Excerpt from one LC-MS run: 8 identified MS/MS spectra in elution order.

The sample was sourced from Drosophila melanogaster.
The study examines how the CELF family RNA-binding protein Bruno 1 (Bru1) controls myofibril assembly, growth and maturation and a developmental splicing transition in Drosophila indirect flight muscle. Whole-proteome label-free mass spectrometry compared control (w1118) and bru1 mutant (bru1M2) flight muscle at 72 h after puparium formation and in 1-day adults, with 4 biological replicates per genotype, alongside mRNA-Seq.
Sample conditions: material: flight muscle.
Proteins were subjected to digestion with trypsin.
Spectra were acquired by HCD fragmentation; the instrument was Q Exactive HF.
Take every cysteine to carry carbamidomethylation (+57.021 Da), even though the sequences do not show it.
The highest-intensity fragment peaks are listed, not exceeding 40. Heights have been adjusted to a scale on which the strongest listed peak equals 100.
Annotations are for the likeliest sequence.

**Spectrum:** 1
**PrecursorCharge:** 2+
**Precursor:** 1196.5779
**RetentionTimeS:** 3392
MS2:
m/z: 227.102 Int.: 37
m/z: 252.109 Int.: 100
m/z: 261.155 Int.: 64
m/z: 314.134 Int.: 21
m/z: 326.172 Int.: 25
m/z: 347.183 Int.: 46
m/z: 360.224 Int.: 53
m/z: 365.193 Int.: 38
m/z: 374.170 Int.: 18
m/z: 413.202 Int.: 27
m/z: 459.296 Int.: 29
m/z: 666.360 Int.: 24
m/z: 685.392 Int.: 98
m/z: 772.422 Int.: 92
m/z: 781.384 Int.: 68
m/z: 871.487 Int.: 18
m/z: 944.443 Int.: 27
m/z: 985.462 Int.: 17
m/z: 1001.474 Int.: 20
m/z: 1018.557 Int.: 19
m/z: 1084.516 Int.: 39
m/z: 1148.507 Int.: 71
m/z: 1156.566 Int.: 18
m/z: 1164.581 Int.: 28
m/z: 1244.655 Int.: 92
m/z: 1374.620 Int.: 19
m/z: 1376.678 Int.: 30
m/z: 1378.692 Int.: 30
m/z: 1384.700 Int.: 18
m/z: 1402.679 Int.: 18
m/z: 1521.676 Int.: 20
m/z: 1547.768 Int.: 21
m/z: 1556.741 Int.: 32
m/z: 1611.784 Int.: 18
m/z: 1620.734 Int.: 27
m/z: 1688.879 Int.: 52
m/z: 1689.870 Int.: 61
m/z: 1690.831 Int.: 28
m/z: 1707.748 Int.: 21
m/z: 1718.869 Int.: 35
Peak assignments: 261.16 is y2; 360.22 is y3; 459.30 is y4; 685.39 is y6; 772.42 is y7; 871.49 is y8; 1018.56 is y9; 1244.66 is y11; 1611.78 is y14; 252.11 is b2; 365.19 is b3; 666.36 is b6; 781.38 is b7; 944.44 is b8; 1001.47 is b9; 1148.51 is b10; 1374.62 is b12; 1521.68 is b13; 1620.73 is b14; 1707.75 is b15; 1547.77 is y14-64; 347.18 is b3-18; 1556.74 is b14-64; 1164.58 is parent-64^2; 227.10 is int. PE; 314.13 is int. SPE; 326.17 is int. PEV; 374.17 is int. PEF; 413.20 is int. VSPE
Best candidate: HNLSTLDYGM(+15.99)PEFVSPEVVNK - almost certain
Calculated monoisotopic mass: 2391.1417 Da
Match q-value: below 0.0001
Protein match: Protein Obscurin (Obsc, A8DYP0)
Organism: Drosophila melanogaster

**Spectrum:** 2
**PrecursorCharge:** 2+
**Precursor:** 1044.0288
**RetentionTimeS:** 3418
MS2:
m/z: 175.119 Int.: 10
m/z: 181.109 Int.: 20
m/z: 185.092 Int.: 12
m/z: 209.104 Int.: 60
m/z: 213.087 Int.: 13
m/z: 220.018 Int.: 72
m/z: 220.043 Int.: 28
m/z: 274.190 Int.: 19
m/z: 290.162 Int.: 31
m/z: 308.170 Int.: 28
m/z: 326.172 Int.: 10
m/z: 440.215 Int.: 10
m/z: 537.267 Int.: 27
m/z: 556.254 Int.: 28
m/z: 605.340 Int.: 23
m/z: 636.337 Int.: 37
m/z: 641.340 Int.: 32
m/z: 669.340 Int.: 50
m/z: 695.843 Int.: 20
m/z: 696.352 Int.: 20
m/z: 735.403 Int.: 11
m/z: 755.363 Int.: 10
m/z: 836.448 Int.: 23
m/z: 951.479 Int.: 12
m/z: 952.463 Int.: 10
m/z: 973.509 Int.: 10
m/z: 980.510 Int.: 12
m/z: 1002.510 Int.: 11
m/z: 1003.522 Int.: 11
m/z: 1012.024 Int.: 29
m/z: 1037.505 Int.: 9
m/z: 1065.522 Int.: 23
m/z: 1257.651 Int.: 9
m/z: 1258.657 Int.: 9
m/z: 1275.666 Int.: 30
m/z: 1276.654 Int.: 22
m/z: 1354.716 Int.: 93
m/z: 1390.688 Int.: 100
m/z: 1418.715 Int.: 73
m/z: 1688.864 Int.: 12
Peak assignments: 175.12 is y1; 274.19 is y2; 1037.51 is y9; 1418.72 is y14; 209.10 is b2; 308.17 is b3; 556.25 is b5; 669.34 is b6; 973.51 is y9-64; 1354.72 is y14-64; 290.16 is b3-18; 605.34 is b6-64; 181.11 is a2; 1012.02 is parent-64^2
Best candidate: HAVTM(+15.99)LPGGGIGPELM(+15.99)GYVR - highly likely
Calculated monoisotopic mass: 2086.0340 Da
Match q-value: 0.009
Protein match: Isocitrate dehydrogenase (NAD(+)) 3 non-catalytic subunit gamma, isoform A (Idh3g, Q8MT18)
Organism: Drosophila melanogaster

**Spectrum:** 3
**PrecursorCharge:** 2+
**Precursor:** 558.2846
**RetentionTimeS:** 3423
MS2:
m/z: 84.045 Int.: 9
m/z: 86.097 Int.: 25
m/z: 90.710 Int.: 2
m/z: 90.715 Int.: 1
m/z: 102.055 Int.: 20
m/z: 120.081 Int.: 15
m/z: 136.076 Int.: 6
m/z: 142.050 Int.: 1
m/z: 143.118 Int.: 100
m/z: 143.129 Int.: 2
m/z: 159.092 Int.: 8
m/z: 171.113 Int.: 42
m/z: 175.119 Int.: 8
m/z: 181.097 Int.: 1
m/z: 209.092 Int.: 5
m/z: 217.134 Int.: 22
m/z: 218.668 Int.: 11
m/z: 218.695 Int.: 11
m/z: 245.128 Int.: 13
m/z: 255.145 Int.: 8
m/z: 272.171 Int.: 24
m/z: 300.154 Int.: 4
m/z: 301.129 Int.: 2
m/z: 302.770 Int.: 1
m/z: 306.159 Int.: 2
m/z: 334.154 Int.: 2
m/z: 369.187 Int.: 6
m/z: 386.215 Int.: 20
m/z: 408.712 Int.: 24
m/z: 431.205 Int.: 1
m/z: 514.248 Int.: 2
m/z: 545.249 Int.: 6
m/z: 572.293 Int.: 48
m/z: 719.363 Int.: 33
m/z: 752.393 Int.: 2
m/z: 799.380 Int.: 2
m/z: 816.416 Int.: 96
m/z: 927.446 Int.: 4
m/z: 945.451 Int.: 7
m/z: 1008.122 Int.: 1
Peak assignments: 175.12 is y1; 272.17 is y2; 386.22 is y3; 572.29 is y4; 719.36 is y5; 816.42 is y6; 408.71 is y6^2; 945.45 is y7; 171.11 is b2; 300.15 is b3; 255.15 is y2-17; 369.19 is y3-17; 927.45 is y7-18; 143.12 is a2; 217.13 is int. PF-28; 245.13 is int. PF; 301.13 is int. WN; 306.16 is int. FW-28; 334.15 is int. FW; 431.21 is int. PFW; 545.25 is int. PFWN; 84.05 is imm E-18; 86.10 is imm L/I; 102.06 is imm E; 120.08 is imm F; 159.09 is imm W
Best candidate: GLEPFWNPR - almost certain
Calculated monoisotopic mass: 1114.5560 Da
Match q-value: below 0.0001
Protein match: Tropomyosin-1, isoforms 33/34 (Tm1, P49455)
Organism: Drosophila melanogaster

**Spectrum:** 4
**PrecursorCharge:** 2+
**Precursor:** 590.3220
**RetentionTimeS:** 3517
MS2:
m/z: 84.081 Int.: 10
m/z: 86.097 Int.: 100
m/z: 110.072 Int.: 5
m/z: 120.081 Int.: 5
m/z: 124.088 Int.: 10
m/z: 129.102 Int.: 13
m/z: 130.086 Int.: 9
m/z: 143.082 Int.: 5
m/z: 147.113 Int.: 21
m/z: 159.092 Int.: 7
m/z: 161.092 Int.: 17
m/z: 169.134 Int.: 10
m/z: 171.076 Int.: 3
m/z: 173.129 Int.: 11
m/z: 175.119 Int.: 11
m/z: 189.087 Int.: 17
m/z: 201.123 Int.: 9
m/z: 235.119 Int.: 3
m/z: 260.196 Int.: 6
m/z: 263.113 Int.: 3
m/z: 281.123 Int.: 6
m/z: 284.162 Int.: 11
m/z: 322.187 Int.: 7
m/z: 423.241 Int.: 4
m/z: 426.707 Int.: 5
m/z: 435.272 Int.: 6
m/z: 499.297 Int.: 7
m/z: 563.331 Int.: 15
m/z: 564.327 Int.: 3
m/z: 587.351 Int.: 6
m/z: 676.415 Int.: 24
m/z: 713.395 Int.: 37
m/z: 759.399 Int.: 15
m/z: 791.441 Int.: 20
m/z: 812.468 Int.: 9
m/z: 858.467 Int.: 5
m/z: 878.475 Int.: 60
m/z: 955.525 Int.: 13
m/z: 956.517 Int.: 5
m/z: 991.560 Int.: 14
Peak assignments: 175.12 is y1; 322.19 is y2; 435.27 is y3; 563.33 is y4; 676.42 is y5; 791.44 is y6; 878.48 is y7; 991.56 is y8; 189.09 is b2; 171.08 is b2-18; 284.16 is b3-18; 161.09 is a2; 173.13 is int. SI-28; 201.12 is int. SI; 86.10 is imm L/I; 120.08 is imm F
Best candidate: TSISDIQIFR - almost certain
Calculated monoisotopic mass: 1178.6295 Da
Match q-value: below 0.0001
Protein match: Elongation factor Tu, mitochondrial (mEFTu2, Q7K3V6)
Organism: Drosophila melanogaster

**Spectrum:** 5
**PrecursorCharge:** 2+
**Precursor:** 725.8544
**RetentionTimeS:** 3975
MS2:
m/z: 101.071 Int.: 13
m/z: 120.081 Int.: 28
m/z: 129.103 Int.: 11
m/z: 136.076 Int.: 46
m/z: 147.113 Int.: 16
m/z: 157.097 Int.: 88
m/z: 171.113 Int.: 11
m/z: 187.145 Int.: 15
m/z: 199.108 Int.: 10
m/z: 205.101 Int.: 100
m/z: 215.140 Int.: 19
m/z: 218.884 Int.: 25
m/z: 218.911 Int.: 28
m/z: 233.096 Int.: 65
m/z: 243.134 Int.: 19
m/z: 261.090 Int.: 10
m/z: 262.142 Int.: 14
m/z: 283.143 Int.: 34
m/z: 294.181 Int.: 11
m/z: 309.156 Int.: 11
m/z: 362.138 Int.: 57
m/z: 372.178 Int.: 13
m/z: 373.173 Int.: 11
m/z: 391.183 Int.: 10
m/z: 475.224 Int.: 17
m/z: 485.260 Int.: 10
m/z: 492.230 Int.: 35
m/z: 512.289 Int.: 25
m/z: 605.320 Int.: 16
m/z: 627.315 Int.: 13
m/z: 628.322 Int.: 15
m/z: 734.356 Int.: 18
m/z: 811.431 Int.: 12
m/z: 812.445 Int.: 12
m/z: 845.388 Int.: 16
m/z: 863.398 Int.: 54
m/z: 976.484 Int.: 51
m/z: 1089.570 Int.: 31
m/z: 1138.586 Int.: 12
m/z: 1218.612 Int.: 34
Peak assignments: 147.11 is y1; 262.14 is y2; 391.18 is y3; 492.23 is y4; 605.32 is y5; 734.36 is y6; 863.40 is y7; 976.48 is y8; 1089.57 is y9; 1218.61 is y10; 233.10 is b2; 362.14 is b3; 475.22 is b4; 129.10 is y1-18; 373.17 is y3-18; 845.39 is y7-18; 205.10 is a2; 187.15 is int. LT-28; 215.14 is int. LT; 243.13 is int. EL; 261.09 is int. ME; 372.18 is int. IEE; 485.26 is int. ELIE
Best candidate: TMELIEELTEDK - almost certain
Calculated monoisotopic mass: 1449.6909 Da
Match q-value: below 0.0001
Protein match: Heat shock protein 83 (Hsp83, P02828)
Organism: Drosophila melanogaster

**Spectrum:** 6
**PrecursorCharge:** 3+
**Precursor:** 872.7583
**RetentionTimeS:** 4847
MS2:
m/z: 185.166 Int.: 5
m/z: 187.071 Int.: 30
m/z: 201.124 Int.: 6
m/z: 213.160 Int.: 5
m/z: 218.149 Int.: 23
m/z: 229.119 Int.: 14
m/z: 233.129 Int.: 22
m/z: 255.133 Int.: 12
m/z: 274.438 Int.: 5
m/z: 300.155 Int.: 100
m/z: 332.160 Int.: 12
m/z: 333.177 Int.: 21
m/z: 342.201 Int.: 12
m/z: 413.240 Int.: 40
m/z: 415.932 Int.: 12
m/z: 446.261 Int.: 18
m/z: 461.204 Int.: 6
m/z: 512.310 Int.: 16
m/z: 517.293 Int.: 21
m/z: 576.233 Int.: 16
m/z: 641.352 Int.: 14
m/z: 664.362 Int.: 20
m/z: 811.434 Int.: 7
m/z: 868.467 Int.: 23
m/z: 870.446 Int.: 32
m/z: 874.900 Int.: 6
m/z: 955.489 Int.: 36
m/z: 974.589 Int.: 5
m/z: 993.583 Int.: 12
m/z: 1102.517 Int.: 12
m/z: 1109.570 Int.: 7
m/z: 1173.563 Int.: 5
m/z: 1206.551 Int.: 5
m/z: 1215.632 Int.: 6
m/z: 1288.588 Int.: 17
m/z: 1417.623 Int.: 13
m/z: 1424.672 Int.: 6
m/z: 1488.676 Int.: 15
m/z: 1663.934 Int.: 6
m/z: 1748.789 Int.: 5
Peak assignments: 218.15 is y2; 333.18 is y3; 446.26 is y4; 517.29 is y5; 664.36 is y6; 811.43 is y7; 955.49 is y9; 1102.52 is y10; 1173.56 is y11; 1288.59 is y12; 1417.62 is y13; 1488.68 is y14; 874.90 is y16^2; 187.07 is b2; 300.16 is b3; 413.24 is b4; 512.31 is b5; 641.35 is b6; 868.47 is b8; 1748.79 is b16; 201.12 is y2-17; 1424.67 is y14-64; 185.17 is int. LV-28; 213.16 is int. LV; 229.12 is int. VE; 332.16 is int. PYA; 342.20 is int. LVE; 461.20 is int. PYAE; 576.23 is int. PYAED
Best candidate: DALLVEINPYAEDAM(+15.99)SGFFALDAK - almost certain
Calculated monoisotopic mass: 2615.2465 Da
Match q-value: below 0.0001
Protein match: Succinate--CoA ligase [ADP-forming] subunit beta, mitochondrial (ScsbetaA, Q9VHJ8)
Organism: Drosophila melanogaster

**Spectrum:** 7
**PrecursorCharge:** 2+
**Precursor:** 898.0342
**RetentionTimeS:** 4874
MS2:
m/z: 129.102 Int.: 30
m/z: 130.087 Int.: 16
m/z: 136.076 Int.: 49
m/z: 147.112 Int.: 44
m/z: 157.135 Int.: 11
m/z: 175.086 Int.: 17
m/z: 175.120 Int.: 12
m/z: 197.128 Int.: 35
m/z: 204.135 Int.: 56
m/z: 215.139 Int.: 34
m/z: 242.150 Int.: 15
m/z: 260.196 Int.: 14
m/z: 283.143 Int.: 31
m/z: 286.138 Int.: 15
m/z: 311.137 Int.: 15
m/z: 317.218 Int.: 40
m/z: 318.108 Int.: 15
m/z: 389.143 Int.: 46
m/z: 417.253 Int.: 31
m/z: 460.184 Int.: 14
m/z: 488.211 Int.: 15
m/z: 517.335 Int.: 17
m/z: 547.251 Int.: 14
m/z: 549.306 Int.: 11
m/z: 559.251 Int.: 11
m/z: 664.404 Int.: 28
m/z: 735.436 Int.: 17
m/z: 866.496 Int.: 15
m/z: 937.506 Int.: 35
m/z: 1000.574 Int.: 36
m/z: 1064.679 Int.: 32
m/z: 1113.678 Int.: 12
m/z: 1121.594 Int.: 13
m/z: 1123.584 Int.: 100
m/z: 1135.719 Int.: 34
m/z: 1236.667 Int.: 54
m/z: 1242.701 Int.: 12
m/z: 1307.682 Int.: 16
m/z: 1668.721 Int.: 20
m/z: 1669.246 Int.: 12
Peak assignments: 147.11 is y1; 204.14 is y2; 317.22 is y3; 1064.68 is y10; 1135.72 is y11; 215.14 is b2; 547.25 is b5; 129.10 is y1-18; 130.09 is y1-17; 197.13 is b2-18; 242.15 is int. IAG
Best candidate: LTANM(+15.99)IAGHLLLTLLGK - highly likely
Calculated monoisotopic mass: 1794.0437 Da
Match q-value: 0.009
Protein match: ATP synthase subunit a (atp6, B6E0P6)
Organism: Drosophila melanogaster

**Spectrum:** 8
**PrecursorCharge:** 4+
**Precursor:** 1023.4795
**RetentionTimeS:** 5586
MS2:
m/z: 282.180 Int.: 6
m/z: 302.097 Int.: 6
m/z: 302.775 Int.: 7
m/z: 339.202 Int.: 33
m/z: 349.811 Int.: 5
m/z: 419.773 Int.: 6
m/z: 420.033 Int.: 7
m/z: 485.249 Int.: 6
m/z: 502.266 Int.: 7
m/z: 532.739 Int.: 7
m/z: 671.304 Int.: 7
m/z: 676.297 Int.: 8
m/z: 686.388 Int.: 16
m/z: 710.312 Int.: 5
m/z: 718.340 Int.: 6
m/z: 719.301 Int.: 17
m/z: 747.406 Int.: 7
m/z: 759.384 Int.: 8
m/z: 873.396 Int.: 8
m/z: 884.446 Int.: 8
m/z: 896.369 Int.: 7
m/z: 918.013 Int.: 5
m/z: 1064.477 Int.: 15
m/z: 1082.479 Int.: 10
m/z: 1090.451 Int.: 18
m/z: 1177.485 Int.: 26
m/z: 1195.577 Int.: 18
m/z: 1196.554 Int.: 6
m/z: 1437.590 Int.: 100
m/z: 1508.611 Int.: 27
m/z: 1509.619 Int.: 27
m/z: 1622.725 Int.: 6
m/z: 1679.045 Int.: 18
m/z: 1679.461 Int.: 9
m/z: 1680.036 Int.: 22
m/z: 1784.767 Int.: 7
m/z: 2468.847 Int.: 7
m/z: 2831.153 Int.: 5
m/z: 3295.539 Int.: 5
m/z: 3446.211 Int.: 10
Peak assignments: 485.25 is y3; 671.30 is y5; 873.40 is y7; 1090.45 is y9; 1177.49 is y10; 1437.59 is y12; 719.30 is y12^2; 1508.61 is y13; 1784.77 is y15; 676.30 is b7; 896.37 is b9; 1082.48 is b11; 1195.58 is b12; 1064.48 is b11-18; 282.18 is int. APL; 339.20 is int. PLQ; 502.27 is int. PLQY; 686.39 is int. PLQYLA; 1509.62 is y13 isotope
Best candidate: LTDSGAMGYSVIVSATASDAAPLQYLAPYSGCAMGEYFR - highly likely
Calculated monoisotopic mass: 4089.8798 Da
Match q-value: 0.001
Protein match: ATP synthase subunit alpha, mitochondrial (blw, P35381)
Organism: Drosophila melanogaster